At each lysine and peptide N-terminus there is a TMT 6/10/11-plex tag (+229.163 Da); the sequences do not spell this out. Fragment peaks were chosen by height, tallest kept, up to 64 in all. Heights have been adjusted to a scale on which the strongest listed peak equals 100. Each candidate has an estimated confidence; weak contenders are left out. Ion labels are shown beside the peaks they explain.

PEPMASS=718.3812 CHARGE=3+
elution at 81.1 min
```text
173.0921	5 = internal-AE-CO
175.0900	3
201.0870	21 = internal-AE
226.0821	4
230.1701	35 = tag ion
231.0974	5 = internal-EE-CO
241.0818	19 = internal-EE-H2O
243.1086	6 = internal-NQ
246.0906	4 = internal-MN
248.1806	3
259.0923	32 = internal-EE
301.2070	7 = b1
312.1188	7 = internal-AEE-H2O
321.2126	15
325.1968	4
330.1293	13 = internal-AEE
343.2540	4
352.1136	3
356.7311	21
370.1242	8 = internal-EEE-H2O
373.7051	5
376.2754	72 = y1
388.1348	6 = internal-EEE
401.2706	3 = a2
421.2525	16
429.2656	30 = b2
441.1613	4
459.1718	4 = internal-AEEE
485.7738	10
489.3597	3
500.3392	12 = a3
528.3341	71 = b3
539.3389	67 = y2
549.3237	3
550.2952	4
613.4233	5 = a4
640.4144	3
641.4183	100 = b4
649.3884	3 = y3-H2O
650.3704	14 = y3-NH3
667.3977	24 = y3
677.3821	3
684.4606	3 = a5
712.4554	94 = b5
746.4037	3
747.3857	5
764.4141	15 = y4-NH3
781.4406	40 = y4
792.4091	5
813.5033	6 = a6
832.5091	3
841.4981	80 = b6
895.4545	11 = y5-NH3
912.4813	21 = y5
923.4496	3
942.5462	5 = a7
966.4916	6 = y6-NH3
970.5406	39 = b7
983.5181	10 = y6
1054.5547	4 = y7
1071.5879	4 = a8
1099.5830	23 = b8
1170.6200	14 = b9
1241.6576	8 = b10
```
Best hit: AQVLAEEEAAMNQYK, probability 99%
Molecular formula: C88[13C]8H155N21[15N]2O30S | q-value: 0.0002 | Precursor neutral mass: 2152.122 Da | Order not fixed by the main ion series: none

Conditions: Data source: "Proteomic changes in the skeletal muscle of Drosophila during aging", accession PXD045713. The sample was sourced from Drosophila melanogaster. Sample conditions: run type: fraction series; strain: w1118; material: thorax (skeletal muscle), male; mixed conditions: age 1 week and 8 weeks; fraction: 9. The protease here was trypsin. These are HCD spectra acquired on Orbitrap Fusion.